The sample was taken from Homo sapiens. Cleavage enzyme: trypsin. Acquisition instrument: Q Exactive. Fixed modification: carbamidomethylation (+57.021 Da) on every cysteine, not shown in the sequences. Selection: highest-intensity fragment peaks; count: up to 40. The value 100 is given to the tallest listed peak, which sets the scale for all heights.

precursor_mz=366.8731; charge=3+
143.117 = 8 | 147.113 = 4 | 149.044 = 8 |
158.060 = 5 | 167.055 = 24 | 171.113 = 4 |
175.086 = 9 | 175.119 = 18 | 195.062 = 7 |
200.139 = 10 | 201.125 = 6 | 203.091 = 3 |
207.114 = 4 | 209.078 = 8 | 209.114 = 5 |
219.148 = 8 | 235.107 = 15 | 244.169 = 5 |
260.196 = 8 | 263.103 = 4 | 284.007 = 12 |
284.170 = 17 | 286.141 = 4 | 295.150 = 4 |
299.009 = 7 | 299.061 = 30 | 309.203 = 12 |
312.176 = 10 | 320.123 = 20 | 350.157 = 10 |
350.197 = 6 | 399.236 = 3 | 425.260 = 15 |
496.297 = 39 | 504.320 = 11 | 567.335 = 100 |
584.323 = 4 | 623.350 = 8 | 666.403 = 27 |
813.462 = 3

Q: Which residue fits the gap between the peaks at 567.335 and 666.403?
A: gap=99.068; residue=valine (V); residue mass=99.068

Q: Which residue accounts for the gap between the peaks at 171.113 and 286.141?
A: Gap of 115.028 observed, consistent with residue mass 115.027 for aspartate (D).

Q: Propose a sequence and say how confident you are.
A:
* LGDFVAALHR (99%)

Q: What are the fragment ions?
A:
  143.117 a2
  171.113 b2
  175.119 y1
  235.107 int. DF-CO
  263.103 int. DF
  284.170 y5++
  286.141 b3
  295.150 y2-NH3
  312.176 y2
  320.123 int. GDF
  425.260 y3
  496.297 y4
  567.335 y5
  666.403 y6
  813.462 y7